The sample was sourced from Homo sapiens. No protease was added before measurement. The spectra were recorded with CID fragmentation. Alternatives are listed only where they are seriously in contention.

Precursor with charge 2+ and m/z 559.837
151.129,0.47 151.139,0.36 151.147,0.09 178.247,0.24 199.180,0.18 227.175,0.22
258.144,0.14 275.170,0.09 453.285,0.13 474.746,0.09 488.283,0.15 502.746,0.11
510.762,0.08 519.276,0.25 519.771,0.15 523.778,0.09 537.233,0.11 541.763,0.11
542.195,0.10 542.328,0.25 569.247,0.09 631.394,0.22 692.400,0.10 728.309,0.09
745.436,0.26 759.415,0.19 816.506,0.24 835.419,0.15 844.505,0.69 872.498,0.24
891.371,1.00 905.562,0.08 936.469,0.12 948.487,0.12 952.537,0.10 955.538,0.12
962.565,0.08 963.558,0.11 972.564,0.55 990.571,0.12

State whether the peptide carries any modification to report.
No, none.

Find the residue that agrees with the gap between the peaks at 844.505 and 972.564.
Observed difference: 128.059. Matching residue: glutamine (Q). Residue mass: 128.059.

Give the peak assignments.
275.170,y2
488.283,y5
962.565,y9
631.394,b5
745.436,b7
844.505,b8
972.564,b9
258.144,y2-NH3
955.538,b9-NH3
816.506,a8

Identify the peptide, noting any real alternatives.
RLFTIGGVQK
ID confidence: 0.99
Lower-ranked matches: none close
Another precursor seems to contribute: RTAVPSFLTK/2 at m/z 560.33, with y6 692.400, b7 759.415, b8 872.498, y9 963.558